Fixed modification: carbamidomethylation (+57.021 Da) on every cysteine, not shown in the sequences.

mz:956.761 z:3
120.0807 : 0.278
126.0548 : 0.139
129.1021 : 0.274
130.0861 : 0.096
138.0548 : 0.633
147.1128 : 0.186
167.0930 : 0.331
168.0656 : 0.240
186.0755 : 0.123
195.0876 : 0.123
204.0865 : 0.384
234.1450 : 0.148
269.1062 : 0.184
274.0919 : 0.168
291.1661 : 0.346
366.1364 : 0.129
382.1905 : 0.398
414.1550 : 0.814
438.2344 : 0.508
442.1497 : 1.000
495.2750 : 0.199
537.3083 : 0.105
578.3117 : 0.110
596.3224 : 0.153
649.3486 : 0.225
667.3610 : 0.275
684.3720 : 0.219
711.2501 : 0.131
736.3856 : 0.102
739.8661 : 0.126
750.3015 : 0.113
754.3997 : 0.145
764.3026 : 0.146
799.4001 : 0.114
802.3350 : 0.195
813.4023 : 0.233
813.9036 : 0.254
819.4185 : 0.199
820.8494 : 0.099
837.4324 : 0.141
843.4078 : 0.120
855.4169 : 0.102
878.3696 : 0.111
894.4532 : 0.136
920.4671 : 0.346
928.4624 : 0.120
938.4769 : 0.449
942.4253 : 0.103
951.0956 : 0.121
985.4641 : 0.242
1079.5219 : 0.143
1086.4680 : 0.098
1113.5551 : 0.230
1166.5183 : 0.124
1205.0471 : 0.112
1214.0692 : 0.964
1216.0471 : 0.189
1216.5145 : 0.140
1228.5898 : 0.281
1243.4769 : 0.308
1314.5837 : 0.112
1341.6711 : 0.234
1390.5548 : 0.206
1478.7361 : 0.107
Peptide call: SCGHPGDAQFADFHLDKGEDFVFGSK, high, 99%
Calculated monoisotopic mass: 2867.2609 Da | Explained intensity: 58% | Protein match: Sushi domain-containing protein (A0A8C4NNZ1) | Residues: 87-112 | Precursor neutral mass: 2867.261 Da | Residues whose order the peaks leave open: S1-H4, P5-D7, A8-D12, G18-E19
Marked peaks: 147.1128 y1 | 234.1450 y2 | 291.1661 y3 | 438.2344 y4 | 537.3083 y5 | 684.3720 y6 | 799.4001 y7 | 985.4641 y9 | 1113.5551 y10 | 1228.5898 y11 | 1341.6711 y12 | 1478.7361 y13 | 739.8661 y13^2+ | 813.4023 y14^2+ | 1079.5219 y19^2+ | 1214.0692 y22^2+ | 442.1497 b4 | 711.2501 b7 | 1243.4769 b12 | 1390.5548 b13 | 764.3026 b14^2+ | 820.8494 b15^2+ | 878.3696 b16^2+ | 942.4253 b17^2+ | 129.1021 y1-H2O | 130.0861 y1-NH3 | 1205.0471 y22-H2O^2+ | 414.1550 a4 | 951.0956 parent-NH3^3+ | 167.0930 internal-GH-CO | 195.0876 internal-GH | 120.0807 imm F | 813.9036 y14^2+ iso1

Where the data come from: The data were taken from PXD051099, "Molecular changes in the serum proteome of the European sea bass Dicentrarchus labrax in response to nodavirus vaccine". The sample was obtained from Dicentrarchus labrax. Experimental condition: material: blood serum. Proteolytic enzyme: trypsin. Mass spectrometer used: Orbitrap Exploris 480.